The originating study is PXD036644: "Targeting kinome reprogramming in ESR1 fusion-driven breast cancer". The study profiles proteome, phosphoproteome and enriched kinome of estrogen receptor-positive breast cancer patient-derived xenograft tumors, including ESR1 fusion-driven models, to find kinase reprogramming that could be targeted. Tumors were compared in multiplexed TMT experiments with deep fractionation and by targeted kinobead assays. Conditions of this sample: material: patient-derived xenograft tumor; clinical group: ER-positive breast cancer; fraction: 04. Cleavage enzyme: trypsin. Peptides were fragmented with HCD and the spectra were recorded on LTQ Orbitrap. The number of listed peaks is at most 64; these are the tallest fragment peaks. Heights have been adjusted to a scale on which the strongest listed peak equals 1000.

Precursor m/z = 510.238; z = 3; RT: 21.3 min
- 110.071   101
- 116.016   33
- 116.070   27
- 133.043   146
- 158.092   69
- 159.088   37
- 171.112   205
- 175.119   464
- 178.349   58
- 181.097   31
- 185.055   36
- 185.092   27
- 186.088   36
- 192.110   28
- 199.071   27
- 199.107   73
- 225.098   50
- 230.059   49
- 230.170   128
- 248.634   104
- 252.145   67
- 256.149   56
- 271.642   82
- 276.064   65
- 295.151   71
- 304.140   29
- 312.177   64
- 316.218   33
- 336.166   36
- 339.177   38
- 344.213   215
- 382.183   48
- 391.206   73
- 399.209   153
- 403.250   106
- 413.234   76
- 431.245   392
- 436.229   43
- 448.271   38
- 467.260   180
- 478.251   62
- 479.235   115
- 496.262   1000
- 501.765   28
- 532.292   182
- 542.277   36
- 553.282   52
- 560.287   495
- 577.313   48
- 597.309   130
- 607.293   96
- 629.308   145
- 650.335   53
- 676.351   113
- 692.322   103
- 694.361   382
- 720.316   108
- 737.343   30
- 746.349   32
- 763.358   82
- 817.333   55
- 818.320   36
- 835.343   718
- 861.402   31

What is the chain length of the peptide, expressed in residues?
Residues: 11.

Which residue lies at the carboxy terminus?
Arginine, written R.

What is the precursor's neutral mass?
Neutral mass: 1527.692 Da; formula: (m/z − 1.00728) × 3.

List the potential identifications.
[+229.1629]-NSEC[+57.0215]DPTPSHR - near certain

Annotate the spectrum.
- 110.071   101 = immonium H
- 116.016   33 = none
- 116.070   27 = none
- 133.043   146 = immonium C(cam)
- 158.092   69 = y1-NH3
- 159.088   37 = none
- 171.112   205 = int(PT-CO)
- 175.119   464 = y1
- 178.349   58 = none
- 181.097   31 = int(PT-H2O)
- 185.055   36 = none
- 185.092   27 = int(PS)
- 186.088   36 = none
- 192.110   28 = none
- 199.071   27 = none
- 199.107   73 = int(PT)
- 225.098   50 = int(SH)
- 230.059   49 = none
- 230.170   128 = tag ion
- 248.634   104 = y4^2
- 252.145   67 = none
- 256.149   56 = none
- 271.642   82 = none
- 276.064   65 = int(C[+57.0215]D)
- 295.151   71 = y2-NH3
- 304.140   29 = none
- 312.177   64 = y2
- 316.218   33 = a1
- 336.166   36 = none
- 339.177   38 = none
- 344.213   215 = b1
- 382.183   48 = y3-NH3
- 391.206   73 = none
- 399.209   153 = y3
- 403.250   106 = a2
- 413.234   76 = b2-H2O
- 431.245   392 = b2
- 436.229   43 = none
- 448.271   38 = none
- 467.260   180 = none
- 478.251   62 = y4-H2O
- 479.235   115 = y4-NH3
- 496.262   1000 = y4
- 501.765   28 = none
- 532.292   182 = a3
- 542.277   36 = b3-H2O
- 553.282   52 = none
- 560.287   495 = b3
- 577.313   48 = none
- 597.309   130 = y5
- 607.293   96 = none
- 629.308   145 = none
- 650.335   53 = none
- 676.351   113 = y6-H2O
- 692.322   103 = a4
- 694.361   382 = y6
- 720.316   108 = b4
- 737.343   30 = none
- 746.349   32 = none
- 763.358   82 = none
- 817.333   55 = b5-H2O
- 818.320   36 = b5-NH3
- 835.343   718 = b5
- 861.402   31 = none